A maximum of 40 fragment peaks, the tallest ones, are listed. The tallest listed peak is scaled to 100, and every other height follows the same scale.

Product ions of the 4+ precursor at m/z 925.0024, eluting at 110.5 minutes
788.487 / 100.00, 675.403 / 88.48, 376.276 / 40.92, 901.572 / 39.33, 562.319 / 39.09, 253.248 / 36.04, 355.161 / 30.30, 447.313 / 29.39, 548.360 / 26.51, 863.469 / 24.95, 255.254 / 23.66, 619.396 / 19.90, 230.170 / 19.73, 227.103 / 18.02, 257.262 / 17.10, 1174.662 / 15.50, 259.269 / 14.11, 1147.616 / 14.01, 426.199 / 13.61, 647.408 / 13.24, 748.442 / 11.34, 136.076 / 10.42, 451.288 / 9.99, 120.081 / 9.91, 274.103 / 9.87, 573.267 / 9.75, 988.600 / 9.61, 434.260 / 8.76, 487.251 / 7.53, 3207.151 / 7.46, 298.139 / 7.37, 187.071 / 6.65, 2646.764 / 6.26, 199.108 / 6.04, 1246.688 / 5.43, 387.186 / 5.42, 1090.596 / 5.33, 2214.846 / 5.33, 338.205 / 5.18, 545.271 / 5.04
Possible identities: {"[+229.1629]-GFQLILSGELDSLPEQAFYLVGNIDEATAK[+229.1629]": 0.99}
PTMs: a TMT 6/10/11-plex tag on the N-terminus and a TMT 6/10/11-plex tag on K30 | Chemical formula: C163[13C]8H268N36[15N]2O52 | Calculated mass: 3695.9704 Da | Share of listed intensity explained: 81% | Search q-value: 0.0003 | Order taken from the database: G1-F2, G8-E9, L10-L20, N23-I24
Annotation:
788.487 / 100.00 b5, 675.403 / 88.48 b4, 376.276 / 40.92 y1, 901.572 / 39.33 b6, 562.319 / 39.09 b3, 253.248 / 36.04 none, 355.161 / 30.30 int(PEQ), 447.313 / 29.39 y2, 548.360 / 26.51 y3, 863.469 / 24.95 y6, 255.254 / 23.66 none, 619.396 / 19.90 y4, 230.170 / 19.73 whole tag, 227.103 / 18.02 int(PE), 257.262 / 17.10 none, 1174.662 / 15.50 b9, 259.269 / 14.11 none, 1147.616 / 14.01 y9, 426.199 / 13.61 int(PEQA), 647.408 / 13.24 a4, 748.442 / 11.34 y5, 136.076 / 10.42 imm Y, 451.288 / 9.99 none, 120.081 / 9.91 imm F, 274.103 / 9.87 int(SGE), 573.267 / 9.75 int(PEQAF), 988.600 / 9.61 b7, 434.260 / 8.76 b2, 487.251 / 7.53 none, 3207.151 / 7.46 none, 298.139 / 7.37 none, 187.071 / 6.65 int(GE), 2646.764 / 6.26 none, 199.108 / 6.04 int(PE-CO), 1246.688 / 5.43 y10, 387.186 / 5.42 int(LSGE), 1090.596 / 5.33 y8, 2214.846 / 5.33 none, 338.205 / 5.18 none, 545.271 / 5.04 none

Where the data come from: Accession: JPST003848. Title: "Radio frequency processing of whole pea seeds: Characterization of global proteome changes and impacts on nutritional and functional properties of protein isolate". Sampled organism(s): Lathyrus oleraceus subsp. oleraceus. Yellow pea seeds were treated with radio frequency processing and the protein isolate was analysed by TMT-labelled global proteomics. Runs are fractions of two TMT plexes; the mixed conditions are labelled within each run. Sample details: material: seed protein isolate. The protease used was trypsin. Measured on Q Exactive.